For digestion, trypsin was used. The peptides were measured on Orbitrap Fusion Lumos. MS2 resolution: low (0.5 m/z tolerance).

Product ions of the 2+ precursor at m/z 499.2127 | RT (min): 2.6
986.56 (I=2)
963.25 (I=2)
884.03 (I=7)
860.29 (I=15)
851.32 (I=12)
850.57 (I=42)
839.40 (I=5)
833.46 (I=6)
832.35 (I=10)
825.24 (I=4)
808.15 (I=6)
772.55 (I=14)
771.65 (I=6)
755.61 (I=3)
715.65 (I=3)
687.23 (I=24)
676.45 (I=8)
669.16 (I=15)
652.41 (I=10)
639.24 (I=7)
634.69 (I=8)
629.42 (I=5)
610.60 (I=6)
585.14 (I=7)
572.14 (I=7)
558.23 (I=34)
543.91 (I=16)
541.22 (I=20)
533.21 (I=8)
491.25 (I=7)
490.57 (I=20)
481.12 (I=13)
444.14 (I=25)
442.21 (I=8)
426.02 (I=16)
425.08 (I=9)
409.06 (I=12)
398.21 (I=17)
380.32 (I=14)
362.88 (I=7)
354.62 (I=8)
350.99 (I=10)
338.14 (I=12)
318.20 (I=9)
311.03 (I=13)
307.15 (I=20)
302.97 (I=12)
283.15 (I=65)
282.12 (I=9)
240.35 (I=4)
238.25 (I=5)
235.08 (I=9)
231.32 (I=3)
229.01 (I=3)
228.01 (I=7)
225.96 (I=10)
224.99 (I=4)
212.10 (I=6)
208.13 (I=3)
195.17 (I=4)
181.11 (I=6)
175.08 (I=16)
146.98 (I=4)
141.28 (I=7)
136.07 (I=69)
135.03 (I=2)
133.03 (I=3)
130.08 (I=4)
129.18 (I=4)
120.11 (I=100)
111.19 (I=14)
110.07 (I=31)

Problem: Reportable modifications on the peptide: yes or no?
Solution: Yes. Modification entry: carbamidomethylation on C6.

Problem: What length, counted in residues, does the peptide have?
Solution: The peptide has 7 residues.

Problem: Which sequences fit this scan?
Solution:
  FYENHC(cam)K (very high, 99%)

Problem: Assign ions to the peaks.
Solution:
y1	146.98
y2	307.15
y3	444.14
y4	558.23
y5	687.23
y6	850.57
b2	311.03
b6	851.32
y4-NH3	541.22
y6-H2O	832.35
a2	283.15
imm(H)	110.07
imm(Y)	136.07
y6-H2O isotope	833.46